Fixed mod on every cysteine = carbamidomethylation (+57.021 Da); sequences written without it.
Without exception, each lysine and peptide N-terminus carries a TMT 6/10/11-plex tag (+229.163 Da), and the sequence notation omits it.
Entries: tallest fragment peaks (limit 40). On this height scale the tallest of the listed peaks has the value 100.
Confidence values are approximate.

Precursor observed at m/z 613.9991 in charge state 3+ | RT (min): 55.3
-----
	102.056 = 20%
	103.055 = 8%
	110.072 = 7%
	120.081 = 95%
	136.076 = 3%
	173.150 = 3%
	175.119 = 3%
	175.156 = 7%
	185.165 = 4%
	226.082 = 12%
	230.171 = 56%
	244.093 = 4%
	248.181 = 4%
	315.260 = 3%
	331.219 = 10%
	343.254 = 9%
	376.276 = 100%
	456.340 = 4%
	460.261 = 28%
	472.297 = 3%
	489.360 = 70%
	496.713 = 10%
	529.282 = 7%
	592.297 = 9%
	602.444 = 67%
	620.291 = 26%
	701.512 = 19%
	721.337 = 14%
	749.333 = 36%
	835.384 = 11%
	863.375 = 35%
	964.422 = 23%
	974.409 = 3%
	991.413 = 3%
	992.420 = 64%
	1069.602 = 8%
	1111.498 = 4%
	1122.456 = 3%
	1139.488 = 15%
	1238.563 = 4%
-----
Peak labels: {"376.276": "y(1)", "489.360": "y(2)", "602.444": "y(3)", "701.512": "y(4)", "331.219": "b(1)", "460.261": "b(2)", "620.291": "b(3)", "749.333": "b(4)", "863.375": "b(5)", "992.420": "b(6)", "1139.488": "b(7)", "1238.563": "b(8)", "974.409": "b(6)-H2O", "1122.456": "b(7)-NH3", "592.297": "a(3)", "721.337": "a(4)", "835.384": "a(5)", "964.422": "a(6)", "1111.498": "a(7)", "226.082": "int EN-H2O", "244.093": "int EN", "102.056": "Imm-E", "120.081": "Imm-F", "230.171": "cleaved tag"}
Likeliest peptide: TECENEFVLIK
Confidence: 0.99
PTMs: only the fixed ones
Formula: C76[13C]8H136N16[15N]2O25S
Calculated monoisotopic mass: 1838.9854 Da
Cleavages seen: 10 of 10
Protein's organism: Danio rerio
Precursor neutral mass: 1838.975 Da
Residues whose order the peaks leave open: none

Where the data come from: Sample organism: Danio rerio. Sample details: material: testis; time: 21 days exposure. For digestion, trypsin was used. The measurements were made on Q Exactive.